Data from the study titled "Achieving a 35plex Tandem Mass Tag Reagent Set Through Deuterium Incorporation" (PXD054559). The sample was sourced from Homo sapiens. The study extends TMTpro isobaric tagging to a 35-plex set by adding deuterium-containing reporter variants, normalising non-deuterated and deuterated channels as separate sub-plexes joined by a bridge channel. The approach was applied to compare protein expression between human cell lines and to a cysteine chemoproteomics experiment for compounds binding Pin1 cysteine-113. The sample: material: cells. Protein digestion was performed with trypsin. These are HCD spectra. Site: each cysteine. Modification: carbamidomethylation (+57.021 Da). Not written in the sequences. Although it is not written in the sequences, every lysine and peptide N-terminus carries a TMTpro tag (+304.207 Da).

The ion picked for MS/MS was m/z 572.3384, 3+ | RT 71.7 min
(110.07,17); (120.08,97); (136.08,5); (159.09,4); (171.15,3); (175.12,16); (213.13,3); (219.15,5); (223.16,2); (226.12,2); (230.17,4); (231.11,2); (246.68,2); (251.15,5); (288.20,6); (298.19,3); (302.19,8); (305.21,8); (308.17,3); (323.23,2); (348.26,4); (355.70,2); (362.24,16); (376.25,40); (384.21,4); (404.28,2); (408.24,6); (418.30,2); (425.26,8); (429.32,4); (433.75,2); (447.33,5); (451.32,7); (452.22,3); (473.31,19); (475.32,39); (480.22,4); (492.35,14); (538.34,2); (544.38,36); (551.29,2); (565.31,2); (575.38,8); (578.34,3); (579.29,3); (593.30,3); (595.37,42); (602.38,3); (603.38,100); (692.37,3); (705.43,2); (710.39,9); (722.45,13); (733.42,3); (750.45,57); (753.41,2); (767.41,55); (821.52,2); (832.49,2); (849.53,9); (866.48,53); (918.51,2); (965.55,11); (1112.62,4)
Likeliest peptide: GLQFVVGDGLHLR - 0.99
Elemental formula: C72[13C]7H128N20[15N]2O20
Calculated mass: 1713.9851 Da
Explained intensity: 75%
Bond coverage: 12 of 12
Precursor neutral mass: 1713.993 Da
Order not fixed by the main ion series: none
Assigned peaks:
(110.07,17) [imm H]; (120.08,97) [imm F]; (136.08,5) [unknown]; (159.09,4) [unknown]; (171.15,3) [unknown]; (175.12,16) [y(1)]; (213.13,3) [y(3)++]; (219.15,5) [unknown]; (223.16,2) [int LH-CO]; (226.12,2) [unknown]; (230.17,4) [unknown]; (231.11,2) [unknown]; (246.68,2) [unknown]; (251.15,5) [int LH]; (288.20,6) [y(2)]; (298.19,3) [y(5)++]; (302.19,8) [unknown]; (305.21,8) [intact tag]; (308.17,3) [int GLH]; (323.23,2) [unknown]; (348.26,4) [unknown]; (355.70,2) [y(6)++]; (362.24,16) [b(1)]; (376.25,40) [unknown]; (384.21,4) [y(7)++]; (404.28,2) [unknown]; (408.24,6) [y(3)-NH3]; (418.30,2) [unknown]; (425.26,8) [y(3)]; (429.32,4) [unknown]; (433.75,2) [y(8)++]; (447.33,5) [a(2)]; (451.32,7) [unknown]; (452.22,3) [unknown]; (473.31,19) [unknown]; (475.32,39) [b(2)]; (480.22,4) [unknown]; (492.35,14) [unknown]; (538.34,2) [y(4)]; (544.38,36) [unknown]; (551.29,2) [unknown]; (565.31,2) [unknown]; (575.38,8) [a(3)]; (578.34,3) [y(5)-NH3]; (579.29,3) [unknown]; (593.30,3) [unknown]; (595.37,42) [y(5)]; (602.38,3) [unknown]; (603.38,100) [b(3)]; (692.37,3) [unknown]; (705.43,2) [unknown]; (710.39,9) [y(6)]; (722.45,13) [a(4)]; (733.42,3) [b(4)-NH3]; (750.45,57) [b(4)]; (753.41,2) [unknown]; (767.41,55) [y(7)]; (821.52,2) [unknown]; (832.49,2) [b(5)-NH3]; (849.53,9) [unknown]; (866.48,53) [y(8)]; (918.51,2) [unknown]; (965.55,11) [y(9)]; (1112.62,4) [y(10)]